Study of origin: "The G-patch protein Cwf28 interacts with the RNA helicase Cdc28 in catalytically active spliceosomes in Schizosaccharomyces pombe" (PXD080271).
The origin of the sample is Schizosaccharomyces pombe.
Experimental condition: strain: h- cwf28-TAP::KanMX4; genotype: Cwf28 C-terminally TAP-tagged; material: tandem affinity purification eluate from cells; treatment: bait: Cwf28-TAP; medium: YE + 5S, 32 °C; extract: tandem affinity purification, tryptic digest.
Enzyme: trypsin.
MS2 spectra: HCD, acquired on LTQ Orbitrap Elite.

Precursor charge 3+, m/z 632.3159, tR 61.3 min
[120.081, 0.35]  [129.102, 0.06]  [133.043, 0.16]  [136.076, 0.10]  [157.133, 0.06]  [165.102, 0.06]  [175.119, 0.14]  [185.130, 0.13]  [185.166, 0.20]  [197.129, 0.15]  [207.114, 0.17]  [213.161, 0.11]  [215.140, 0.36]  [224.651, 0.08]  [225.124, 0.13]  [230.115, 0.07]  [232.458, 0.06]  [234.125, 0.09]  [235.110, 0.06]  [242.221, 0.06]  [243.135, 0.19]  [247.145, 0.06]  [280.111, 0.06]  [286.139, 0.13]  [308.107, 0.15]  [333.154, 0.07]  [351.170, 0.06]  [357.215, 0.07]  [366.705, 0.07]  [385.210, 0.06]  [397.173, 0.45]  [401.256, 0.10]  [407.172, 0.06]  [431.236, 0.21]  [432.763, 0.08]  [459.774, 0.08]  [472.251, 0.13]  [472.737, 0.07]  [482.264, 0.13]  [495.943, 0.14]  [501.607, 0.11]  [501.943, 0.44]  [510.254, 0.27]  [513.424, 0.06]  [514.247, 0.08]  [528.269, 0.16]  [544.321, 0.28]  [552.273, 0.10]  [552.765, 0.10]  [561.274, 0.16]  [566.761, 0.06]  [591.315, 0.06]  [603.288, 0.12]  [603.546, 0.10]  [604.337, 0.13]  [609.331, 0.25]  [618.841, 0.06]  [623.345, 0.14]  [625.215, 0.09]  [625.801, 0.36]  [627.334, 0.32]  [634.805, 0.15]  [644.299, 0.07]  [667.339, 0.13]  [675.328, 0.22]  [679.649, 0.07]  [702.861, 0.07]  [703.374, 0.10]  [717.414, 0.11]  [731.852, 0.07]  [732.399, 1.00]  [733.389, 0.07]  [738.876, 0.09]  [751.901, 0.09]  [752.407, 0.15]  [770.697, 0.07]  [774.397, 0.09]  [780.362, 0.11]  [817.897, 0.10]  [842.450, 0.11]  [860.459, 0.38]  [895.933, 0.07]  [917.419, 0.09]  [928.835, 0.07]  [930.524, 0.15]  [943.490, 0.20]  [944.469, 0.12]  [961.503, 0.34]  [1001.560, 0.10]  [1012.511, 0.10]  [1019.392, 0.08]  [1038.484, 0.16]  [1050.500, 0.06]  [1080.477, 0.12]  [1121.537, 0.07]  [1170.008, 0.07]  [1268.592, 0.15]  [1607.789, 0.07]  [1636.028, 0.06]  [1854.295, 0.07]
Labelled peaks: 175.119 -> y_1, 431.236 -> y_3, 544.321 -> y_4, 732.399 -> y_6, 366.705 -> y_6²⁺, 860.459 -> y_7, 961.503 -> y_8, 1121.537 -> y_9, 561.274 -> y_9²⁺, 1268.592 -> y_10, 634.805 -> y_10²⁺, 243.135 -> b_2, 528.269 -> b_5, 627.334 -> b_6, 774.397 -> b_7, 842.450 -> y_7-H2O, 943.490 -> y_8-H2O, 944.469 -> y_8-NH3, 472.251 -> y_8-H2O²⁺, 472.737 -> y_8-NH3²⁺, 552.273 -> y_9-H2O²⁺, 552.765 -> y_9-NH3²⁺, 625.801 -> y_10-H2O²⁺, 675.328 -> y_11-H2O²⁺, 817.897 -> y_14-H2O²⁺, 225.124 -> b_2-H2O, 397.173 -> b_4-H2O, 510.254 -> b_5-H2O, 609.331 -> b_6-H2O, 215.140 -> a_2, 185.166 -> int. LV-CO, 213.161 -> int. LV, 230.115 -> int. TQ, 247.145 -> int. VF, 280.111 -> int. FC(cam)-CO, 286.139 -> int. LGD, 308.107 -> int. FC(cam), 385.210 -> int. GDLV, 407.172 -> int. VFC(cam), 120.081 -> immonium F, 133.043 -> immonium C(cam)
Leading candidate: ELGDLVFC(cam)TQTSLQQR - 99%
Mods: carbamidomethylation on C8
Share of listed intensity explained: 59%
Bond coverage: 10 of 15
Species: Schizosaccharomyces pombe
Observed mass: 1893.926 Da
Residues the ladder does not order: E1-L2, G3-L5, T11-S12